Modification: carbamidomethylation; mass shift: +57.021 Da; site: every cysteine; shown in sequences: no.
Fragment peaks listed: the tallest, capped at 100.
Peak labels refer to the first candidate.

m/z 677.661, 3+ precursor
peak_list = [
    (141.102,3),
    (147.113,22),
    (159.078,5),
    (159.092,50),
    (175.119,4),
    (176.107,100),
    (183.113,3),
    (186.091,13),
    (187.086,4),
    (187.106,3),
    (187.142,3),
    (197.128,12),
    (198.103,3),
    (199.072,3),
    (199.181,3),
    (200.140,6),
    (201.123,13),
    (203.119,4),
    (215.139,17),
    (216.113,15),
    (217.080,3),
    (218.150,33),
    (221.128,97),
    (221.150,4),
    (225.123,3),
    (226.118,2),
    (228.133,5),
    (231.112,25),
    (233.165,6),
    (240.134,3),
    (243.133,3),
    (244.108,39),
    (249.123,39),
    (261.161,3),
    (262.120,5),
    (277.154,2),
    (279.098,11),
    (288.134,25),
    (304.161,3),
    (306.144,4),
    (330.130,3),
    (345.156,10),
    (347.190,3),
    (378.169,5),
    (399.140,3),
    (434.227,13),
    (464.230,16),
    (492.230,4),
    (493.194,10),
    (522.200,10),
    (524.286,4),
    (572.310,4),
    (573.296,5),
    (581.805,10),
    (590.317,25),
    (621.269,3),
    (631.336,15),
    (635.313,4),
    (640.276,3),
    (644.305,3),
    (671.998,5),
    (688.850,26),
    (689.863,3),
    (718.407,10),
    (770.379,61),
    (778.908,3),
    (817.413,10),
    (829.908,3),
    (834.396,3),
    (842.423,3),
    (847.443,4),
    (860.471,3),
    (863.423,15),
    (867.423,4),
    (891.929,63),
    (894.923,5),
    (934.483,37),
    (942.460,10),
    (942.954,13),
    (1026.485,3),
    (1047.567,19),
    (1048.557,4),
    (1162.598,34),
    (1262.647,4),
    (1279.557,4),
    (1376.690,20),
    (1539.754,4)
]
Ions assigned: y1 at 147.113, y2 at 218.150, y3 at 347.190, y4 at 434.227, y6 at 590.317, y7 at 718.407, y8 at 847.443, y9 at 934.483, y10 at 1047.567, y10++ at 524.286, y11 at 1162.598, y11++ at 581.805, y12++ at 631.336, y13 at 1376.690, y13++ at 688.850, y14 at 1539.754, y14++ at 770.379, y15++ at 863.423, y16++ at 891.929, y17++ at 942.460, b2 at 249.123, b3 at 306.144, b4 at 492.230, y2-H2O at 200.140, y2-NH3 at 201.123, y6-H2O at 572.310, y6-NH3 at 573.296, b2-H2O at 231.112, b3-H2O at 288.134, b15-NH3++ at 834.396, a2 at 221.128, a4 at 464.230, int(TG) at 159.078, int(VS) at 187.106, int(SE-H2O) at 199.072, int(GW-CO) at 216.113, int(SE) at 217.080, int(GW) at 244.108, int(YD) at 279.098, int(DVD) at 330.130, int(TGW) at 345.156, int(YDV) at 378.169, int(YDVD) at 493.194, int(GWYD) at 522.200, imm(W) at 159.092, y17++ 13C at 942.954
First choice: FTGWYDVDLSEKGVSEAK
Match confidence: confident
PTMs: none
Theoretical neutral mass: 2029.9633 Da
Cleavages seen: 16 of 17
From protein: 2,3-bisphosphoglycerate-dependent phosphoglycerate mutase (gpmA, P62709)
Location: 22-39
Stretches of unproven order: G13-V14

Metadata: The sample was sourced from Escherichia coli. Sample details: strain: K-12; material: cell pellet; medium: M9 minimal medium with glucose. Peptides were generated by digestion with trypsin. Acquired on Q Exactive Plus with HCD.